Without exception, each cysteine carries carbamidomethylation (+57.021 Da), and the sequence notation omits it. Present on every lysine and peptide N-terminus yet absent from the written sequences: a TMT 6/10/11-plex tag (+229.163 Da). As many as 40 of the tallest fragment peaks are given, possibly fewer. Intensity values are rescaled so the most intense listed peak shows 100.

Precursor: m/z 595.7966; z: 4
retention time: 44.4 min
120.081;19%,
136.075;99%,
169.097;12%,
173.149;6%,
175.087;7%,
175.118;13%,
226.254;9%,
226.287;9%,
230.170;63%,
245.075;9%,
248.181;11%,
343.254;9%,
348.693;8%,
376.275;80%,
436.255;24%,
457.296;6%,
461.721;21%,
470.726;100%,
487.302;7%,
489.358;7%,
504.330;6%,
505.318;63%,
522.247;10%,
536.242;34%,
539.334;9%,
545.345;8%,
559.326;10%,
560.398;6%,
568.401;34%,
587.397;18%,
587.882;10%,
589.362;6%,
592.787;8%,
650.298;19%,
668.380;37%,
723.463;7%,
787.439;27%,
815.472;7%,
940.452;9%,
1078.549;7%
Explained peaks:
- 376.28: y1 +K
- 505.32: y2 +E
- 668.38: y3 +Y
- 940.45: b6
- 470.73: b6++
- 536.24: b7++ +M
- 592.79: b8++ +I
- 650.30: b9++ +D
- 487.30: y2-H2O
- 461.72: b6-H2O++
- 136.08: Y immonium
- 230.17: intact tag
Sequences that fit:
#1 WNGHTDMIDQDGLYEK (confidence 90%)
Mods: only the fixed ones; Formula: C99[13C]8H160N24[15N]2O33S; Calculated monoisotopic mass: 2379.1571 Da; Share of listed intensity explained: 63%; Backbone bonds with an ion: 7 of 15; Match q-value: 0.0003; From protein: Prenylcysteine oxidase 1 (PCYOX1, Q9UHG3); Species: Homo sapiens; Measured neutral mass: 2379.157 Da; Order not fixed by the main ion series: W1-D6, Q10-L13

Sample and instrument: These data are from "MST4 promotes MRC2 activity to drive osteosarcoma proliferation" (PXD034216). Species: Homo sapiens. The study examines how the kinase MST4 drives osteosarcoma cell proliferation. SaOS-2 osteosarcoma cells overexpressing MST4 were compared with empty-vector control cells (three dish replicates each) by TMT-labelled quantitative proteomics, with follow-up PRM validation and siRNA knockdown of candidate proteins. The sample: strain: SaOS-2; material: osteosarcoma cells; tmt mix: MST4 overexpression and empty vector control, three replicates each. The enzyme used for digestion was trypsin. These are HCD spectra acquired on Orbitrap Fusion.